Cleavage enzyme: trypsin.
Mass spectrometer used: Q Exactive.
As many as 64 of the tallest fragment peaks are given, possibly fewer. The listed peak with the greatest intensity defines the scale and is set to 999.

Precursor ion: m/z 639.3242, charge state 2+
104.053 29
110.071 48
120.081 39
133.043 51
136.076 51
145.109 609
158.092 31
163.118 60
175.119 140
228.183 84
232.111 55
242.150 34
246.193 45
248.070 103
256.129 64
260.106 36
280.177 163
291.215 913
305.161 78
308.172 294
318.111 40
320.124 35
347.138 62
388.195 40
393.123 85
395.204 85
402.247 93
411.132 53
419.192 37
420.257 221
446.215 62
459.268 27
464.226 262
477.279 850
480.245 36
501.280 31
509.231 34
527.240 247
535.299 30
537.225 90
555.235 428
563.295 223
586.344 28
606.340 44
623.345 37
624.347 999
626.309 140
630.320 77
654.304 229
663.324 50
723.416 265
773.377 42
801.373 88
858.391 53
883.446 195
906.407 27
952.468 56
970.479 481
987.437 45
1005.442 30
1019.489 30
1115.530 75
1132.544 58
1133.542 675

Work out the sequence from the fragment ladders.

Precursor m/z 639.3242, charge 2+, neutral mass 1276.634 Da.

y series read C-terminus first; origin at water plus a proton (19.018):
y1 291.215: +272.197 = K(+144.10)
y2 420.257: +129.042 = E
y3 477.279: +57.022 = G
y4 624.347: +147.068 = F
y5 723.416: +99.069 = V
y6 883.446: +160.030 = C(+57.02)
y7 970.479: +87.033 = S
From the final y ion to the full peptide (MH+): 307.16 = Y with the terminal +144.10

b series (read from the N-terminus; start 1.007, a proton):
b1 308.172: +307.165 = Y with the terminal +144.10
b2 395.204: +87.032 = S
b3 555.235: +160.031 = C(+57.02)
b4 654.304: +99.069 = V
b5 801.373: +147.069 = F
b6 858.391: +57.018 = G
b7 987.437: +129.046 = E
Step from the final b ion to the whole peptide (MH+ - H2O): 272.19 = K(+144.10)

The peptide [+144.1021]-YSC[+57.0215]VFGEK[+144.1021] is the match, with a theoretical mass of 1276.637 Da.

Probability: 0.99
Assignments: F immonium (120.08), C(cam) immonium (133.04), Y immonium (136.08), tag ion (145.11), C[+57.0215]V-CO internal (232.11), SC[+57.0215] internal (248.07), C[+57.0215]V internal (260.11), a1+ (280.18), y1+ (291.22), b1+ (308.17), SC[+57.0215]V internal (347.14), b2+ (395.20), y2-H2O+ (402.25), y2+ (420.26), y3-H2O+ (459.27), y3+ (477.28), a3+ (527.24), b3-H2O+ (537.23), b3+ (555.24), y4-H2O+ (606.34), y4+ (624.35), a4+ (626.31), parent-H2O++ (630.32), b4+ (654.30), y5+ (723.42), a5+ (773.38), b5+ (801.37), b6+ (858.39), y6+ (883.45), y7-H2O+ (952.47), y7+ (970.48), b7+ (987.44)